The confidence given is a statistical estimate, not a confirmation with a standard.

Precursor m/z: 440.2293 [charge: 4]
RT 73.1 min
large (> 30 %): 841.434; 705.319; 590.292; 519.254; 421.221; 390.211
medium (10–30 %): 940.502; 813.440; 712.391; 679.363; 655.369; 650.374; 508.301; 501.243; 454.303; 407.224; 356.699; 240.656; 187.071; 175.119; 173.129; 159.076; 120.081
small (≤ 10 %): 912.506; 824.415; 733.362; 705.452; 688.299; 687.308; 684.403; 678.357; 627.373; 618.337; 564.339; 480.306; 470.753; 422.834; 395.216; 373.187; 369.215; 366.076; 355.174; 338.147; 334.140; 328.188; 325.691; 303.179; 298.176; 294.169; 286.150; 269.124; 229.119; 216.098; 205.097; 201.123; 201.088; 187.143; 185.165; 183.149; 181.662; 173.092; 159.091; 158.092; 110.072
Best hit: RHTIFGEVIDAESQR
Probability: 99%
Modifications: none | Calculated monoisotopic mass: 1756.8856 Da | Precursor mass error: +1.4 ppm | Share of listed intensity explained: 81% | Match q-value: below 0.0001 | Species: Mycobacterium tuberculosis | Order taken from the database: R1-H2
Fragment matches:
110.07,immonium H
120.08,immonium F
158.09,y(1)-17
159.08,int(GE-28)
173.09,int(AE-28)
175.12,y(1)
187.07,int(GE)
201.09,int(AE)
201.12,int(EV-28)
205.10,int(FG)
216.10,int(SQ)
229.12,int(EV)
286.15,y(2)-17
294.17,b(2)
303.18,y(2)
328.19,b(5)(2+)
334.14,int(FGE)
356.70,b(6)(2+)
373.19,y(3)-17
390.21,y(3)
395.22,b(3)
421.22,b(7)(2+)
470.75,b(8)(2+)
480.31,a(4)
501.24,y(4)-18
508.30,b(4)
519.25,y(4)
590.29,y(5)
627.37,a(5)
655.37,b(5)
687.31,y(6)-18
688.30,y(6)-17
705.32,y(6)
712.39,b(6)
813.44,a(7)
824.42,b(7)-17
841.43,b(7)
912.51,a(8)
940.50,b(8)

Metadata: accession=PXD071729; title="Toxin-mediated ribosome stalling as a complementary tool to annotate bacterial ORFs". Organism(s): Mycobacterium tuberculosis H37Rv. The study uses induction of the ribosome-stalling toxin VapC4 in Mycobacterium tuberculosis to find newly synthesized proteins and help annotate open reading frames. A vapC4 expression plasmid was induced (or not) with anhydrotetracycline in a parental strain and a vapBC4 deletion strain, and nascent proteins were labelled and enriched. Protease used: trypsin. Spectrometer: Orbitrap Eclipse.